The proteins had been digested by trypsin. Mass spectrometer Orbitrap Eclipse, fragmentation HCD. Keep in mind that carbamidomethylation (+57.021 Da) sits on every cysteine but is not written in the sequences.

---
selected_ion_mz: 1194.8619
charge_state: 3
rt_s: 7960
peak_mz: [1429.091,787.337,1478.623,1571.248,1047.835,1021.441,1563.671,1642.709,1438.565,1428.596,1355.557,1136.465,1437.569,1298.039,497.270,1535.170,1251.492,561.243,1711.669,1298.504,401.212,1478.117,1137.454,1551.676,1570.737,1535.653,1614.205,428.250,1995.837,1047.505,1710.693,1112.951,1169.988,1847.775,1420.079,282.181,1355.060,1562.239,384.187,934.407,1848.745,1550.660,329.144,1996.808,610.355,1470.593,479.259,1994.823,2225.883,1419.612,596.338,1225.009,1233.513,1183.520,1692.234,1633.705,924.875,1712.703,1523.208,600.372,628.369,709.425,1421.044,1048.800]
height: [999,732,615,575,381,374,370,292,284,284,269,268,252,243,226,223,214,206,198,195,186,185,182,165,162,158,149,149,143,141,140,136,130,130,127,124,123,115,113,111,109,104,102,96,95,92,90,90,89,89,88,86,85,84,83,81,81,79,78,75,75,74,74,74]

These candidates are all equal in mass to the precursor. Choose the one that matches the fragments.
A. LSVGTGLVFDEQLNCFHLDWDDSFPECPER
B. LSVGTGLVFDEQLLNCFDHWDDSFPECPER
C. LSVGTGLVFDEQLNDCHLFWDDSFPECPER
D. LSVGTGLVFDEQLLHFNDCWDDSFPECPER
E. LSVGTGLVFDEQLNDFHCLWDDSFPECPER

E, which is LSVGTGLVFDEQLNDFHCLWDDSFPECPER. The b and y ion matches total 12 for A, 12 for B, 13 for C, 12 for D and 16 for E.

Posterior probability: 99%
Peaks accounted for:
  787.34 y6
  1478.62 y23++ isotope
  1021.44 y8
  1438.57 y11 isotope
  1428.60 y22++
  1355.56 y21++ isotope
  1136.47 y9
  1437.57 y11
  497.27 b6-H2O
  1251.49 y10
  561.24 y4
  401.21 y3
  1478.12 y23++
  1551.68 y12 isotope
  1995.84 y15 isotope
  1710.69 y13
  1847.78 y14
  1420.08 y22-NH3++
  282.18 b3-H2O
  1355.06 y21++
  384.19 y3-NH3
  934.41 y7
  1550.66 y12
  610.36 b7-H2O
  1994.82 y15
  1633.71 y27-NH3++
  600.37 a7
  628.37 b7
  709.43 b8-H2O